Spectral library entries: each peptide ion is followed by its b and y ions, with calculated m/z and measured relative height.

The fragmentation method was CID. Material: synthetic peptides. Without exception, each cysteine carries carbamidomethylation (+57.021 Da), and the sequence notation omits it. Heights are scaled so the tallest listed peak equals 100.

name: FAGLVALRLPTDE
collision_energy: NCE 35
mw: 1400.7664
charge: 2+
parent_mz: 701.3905
ms2:
  219.113: 4  # b2
  263.087: 6  # y2
  276.134: 9  # b3
  364.135: 2  # y3
  389.218: 14  # b4
  422.232: 1  # y7(2+)
  461.188: 81  # y4
  471.300: 9  # b9(2+)
  488.287: 26  # b5
  507.285: 3  # y9(2+)
  559.324: 16  # b6
  563.827: 5  # y10(2+)
  570.350: 76  # b11(2+)
  574.272: 47  # y5
  592.338: 8  # y11(2+)
  627.856: 78  # y12(2+)
  627.864: 78  # b12(2+)
  672.408: 30  # b7
  730.373: 38  # y6
  828.509: 48  # b8
  843.457: 30  # y7
  914.494: 68  # y8
  941.593: 100  # b9
  1013.563: 40  # y9
  1038.646: 1  # b10
  1126.647: 8  # y10
  1139.693: 8  # b11
  1183.668: 5  # y11
  1254.705: 5  # y12
  1254.720: 5  # b12

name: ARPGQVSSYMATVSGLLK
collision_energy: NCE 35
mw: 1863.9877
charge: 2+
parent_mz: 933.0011
ms2:
  260.197: 1  # y2
  325.198: 1  # b3
  373.281: 4  # y3
  382.220: 4  # b4
  430.302: 17  # y4
  460.268: 3  # y9(2+)
  473.741: 2  # b9(2+)
  510.278: 10  # b5
  517.334: 38  # y5
  539.261: 13  # b10(2+)
  574.779: 14  # b11(2+)
  585.315: 2  # y11(2+)
  609.347: 18  # b6
  616.403: 43  # y6
  625.303: 32  # b12(2+)
  628.831: 3  # y12(2+)
  674.838: 21  # b13(2+)
  678.366: 8  # y13(2+)
  696.379: 15  # b7
  717.451: 29  # y7
  718.354: 10  # b14(2+)
  742.395: 3  # y14(2+)
  746.864: 29  # b15(2+)
  770.906: 4  # y15(2+)
  783.411: 11  # b8
  788.488: 24  # y8
  803.406: 67  # b16(2+)
  819.432: 33  # y16(2+)
  859.948: 42  # b17(2+)
  897.483: 16  # y17(2+)
  919.528: 24  # y9
  946.474: 22  # b9
  1077.515: 36  # b10
  1082.591: 16  # y10
  1148.552: 41  # b11
  1169.623: 13  # y11
  1249.599: 46  # b12
  1256.656: 19  # y12
  1348.668: 89  # b13
  1355.724: 12  # y13
  1435.700: 32  # b14
  1483.782: 3  # y14
  1492.721: 40  # b15
  1605.805: 100  # b16
  1637.857: 45  # y16
  1718.889: 41  # b17

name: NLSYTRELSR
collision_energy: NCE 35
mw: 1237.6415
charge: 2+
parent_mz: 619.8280
ms2:
  175.119: 8  # y1
  228.134: 29  # b2
  262.151: 14  # y2
  315.166: 9  # b3
  330.693: 2  # y5(2+)
  368.193: 1  # b6(2+)
  375.235: 84  # y3
  381.217: 5  # y6(2+)
  432.714: 2  # b7(2+)
  462.749: 18  # y7(2+)
  478.230: 2  # b4
  489.256: 5  # b8(2+)
  504.278: 38  # y4
  506.265: 42  # y8(2+)
  562.807: 29  # y9(2+)
  579.277: 6  # b5
  660.379: 4  # y5
  735.378: 25  # b6
  761.426: 8  # y6
  864.421: 100  # b7
  924.490: 8  # y7
  977.505: 39  # b8
  1011.522: 14  # y8
  1064.537: 77  # b9

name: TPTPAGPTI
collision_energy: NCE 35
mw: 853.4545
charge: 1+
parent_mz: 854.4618
ms2:
  300.155: 1  # b3
  330.202: 6  # y3
  387.224: 10  # y4
  397.208: 1  # b4
  458.261: 2  # y5
  468.245: 10  # b5
  525.267: 9  # b6
  555.314: 100  # y6
  622.320: 1  # b7
  656.361: 36  # y7
  723.367: 5  # b8
  753.414: 4  # y8

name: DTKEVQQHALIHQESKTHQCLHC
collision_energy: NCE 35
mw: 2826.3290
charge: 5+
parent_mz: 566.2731
ms2:
  173.092: 1  # b3(2+)
  179.048: 39  # y1
  215.099: 1  # y3(2+)
  217.082: 7  # b2
  237.613: 1  # b4(2+)
  285.451: 1  # y6(3+)
  287.148: 1  # b5(2+)
  316.107: 12  # y2
  319.134: 1  # y7(3+)
  345.177: 4  # b3
  346.505: 2  # b9(3+)
  351.177: 8  # b6(2+)
  359.144: 11  # y5(2+)
  361.832: 2  # y8(3+)
  384.200: 2  # b10(3+)
  415.206: 5  # b7(2+)
  427.673: 8  # y6(2+)
  429.191: 15  # y3
  433.857: 4  # y10(3+)
  467.581: 8  # b12(3+)
  474.219: 16  # b4
  476.543: 30  # y11(3+)
  483.736: 19  # b8(2+)
  522.230: 45  # y12(3+)
  542.245: 25  # y8(2+)
  553.281: 23  # b14(3+)
  573.288: 17  # b5
  575.796: 24  # b10(2+)
  582.292: 8  # b15(3+)
  585.761: 47  # y9(2+)
  589.222: 56  # y4
  597.619: 30  # y14(3+)
  632.338: 22  # b11(2+)
  650.282: 77  # y10(2+)
  658.673: 29  # b17(3+)
  666.984: 98  # y16(3+)
  700.868: 100  # b12(2+)
  701.346: 100  # b6
  704.359: 88  # b18(3+)
  709.671: 15  # y17(3+)
  714.311: 45  # y11(2+)
  717.281: 24  # y5
  752.357: 18  # y18(3+)
  764.897: 11  # b13(2+)
  782.841: 8  # y12(2+)
  785.380: 8  # y19(3+)
  800.389: 6  # b20(3+)
  828.394: 8  # y20(3+)
  829.405: 28  # b7
  829.418: 28  # b14(2+)
  839.383: 14  # y13(2+)
  854.340: 5  # y6
  872.934: 1  # b15(2+)
  895.925: 10  # y14(2+)
  904.775: 2  # y22(3+)
  931.443: 7  # y15(2+)
  936.982: 2  # b16(2+)
  955.387: 6  # y7
  966.464: 4  # b8
  987.506: 1  # b17(2+)
  999.973: 1  # y16(2+)
  1037.501: 1  # b9
  1083.482: 1  # y8
  1150.585: 2  # b10
  1170.514: 1  # y9
  1177.566: 1  # y19(2+)
  1256.622: 1  # b21(2+)
  1263.669: 3  # b11
  1299.557: 1  # y10
  1400.728: 1  # b12
  1427.615: 1  # y11
  1564.674: 1  # y12

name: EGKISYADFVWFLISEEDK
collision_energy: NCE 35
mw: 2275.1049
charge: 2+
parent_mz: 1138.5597
ms2:
  391.182: 3  # y3
  428.250: 11  # b4
  506.243: 1  # b9(2+)
  515.282: 5  # b5
  520.225: 6  # y4
  607.257: 58  # y5
  633.324: 1  # y10(2+)
  678.346: 10  # b6
  720.341: 30  # y6
  722.351: 2  # b12(2+)
  749.383: 8  # b7
  764.372: 1  # y12(2+)
  799.891: 1  # y13(2+)
  833.425: 38  # y7
  835.435: 5  # b14(2+)
  864.410: 22  # b8
  881.422: 1  # y14(2+)
  924.938: 4  # y15(2+)
  943.472: 1  # b16(2+)
  980.494: 56  # y8
  981.480: 33  # y16(2+)
  1007.993: 1  # b17(2+)
  1011.478: 10  # b9
  1110.547: 26  # b10
  1166.573: 100  # y9
  1265.641: 37  # y10
  1296.626: 14  # b11
  1412.710: 59  # y11
  1443.694: 11  # b12
  1527.737: 40  # y12
  1556.778: 10  # b13
  1598.774: 45  # y13
  1669.862: 18  # b14
  1756.895: 2  # b15
  1761.837: 20  # y14
  1848.869: 37  # y15
  1885.937: 2  # b16
  1961.953: 11  # y16